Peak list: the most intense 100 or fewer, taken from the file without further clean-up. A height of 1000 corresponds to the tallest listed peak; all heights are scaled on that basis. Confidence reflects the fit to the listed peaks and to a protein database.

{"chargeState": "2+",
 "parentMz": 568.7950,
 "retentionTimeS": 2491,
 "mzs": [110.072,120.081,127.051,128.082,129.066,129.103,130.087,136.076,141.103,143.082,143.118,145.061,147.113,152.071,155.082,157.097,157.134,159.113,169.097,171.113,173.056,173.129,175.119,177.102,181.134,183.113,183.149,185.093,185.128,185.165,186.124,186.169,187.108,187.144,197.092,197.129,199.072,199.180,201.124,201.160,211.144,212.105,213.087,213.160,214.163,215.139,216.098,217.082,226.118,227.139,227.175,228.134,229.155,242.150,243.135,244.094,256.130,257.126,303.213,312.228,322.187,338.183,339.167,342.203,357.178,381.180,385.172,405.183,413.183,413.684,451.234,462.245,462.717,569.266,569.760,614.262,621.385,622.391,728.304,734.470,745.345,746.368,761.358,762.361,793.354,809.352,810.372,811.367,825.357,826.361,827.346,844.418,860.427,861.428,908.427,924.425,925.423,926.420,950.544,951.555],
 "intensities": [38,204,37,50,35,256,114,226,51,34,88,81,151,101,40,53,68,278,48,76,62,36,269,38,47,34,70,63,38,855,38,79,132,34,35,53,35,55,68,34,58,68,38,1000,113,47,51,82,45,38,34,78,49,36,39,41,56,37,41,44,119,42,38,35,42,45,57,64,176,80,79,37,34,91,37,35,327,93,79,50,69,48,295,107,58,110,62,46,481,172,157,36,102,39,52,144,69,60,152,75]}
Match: VIVPNM(+31.99)EFR
Chance of being right: 0.90
Other possibilities: none found
Modifications: dioxidation on M6
Matched intensity: 41%
Organism: Homo sapiens
Observed mass: 1135.575 Da
Stretches of unproven order: V1-I2
Labelled peaks: 213.160 b2, 185.165 a2, 825.357 y6, 175.119 y1, 120.081 F immonium, 413.183 y6²⁺, 826.361 y6 iso1, 924.425 y7, 322.187 y2, 214.163 b2 iso1, 413.684 y6²⁺ iso1, 186.169 a2 iso1, 451.234 y3, 728.304 y5, 925.423 y7 iso1, 926.420 y7 iso2, 312.228 b3, 614.262 y4, 462.717 y7²⁺

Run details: The biological material was derived from Homo sapiens. Sample conditions: strain: BT-549; material: cells; genotype: Flag-STING expression; treatment: anti-Flag immunoprecipitation. The protease here was trypsin. Fragmentation by HCD; spectra measured on LTQ Orbitrap Elite.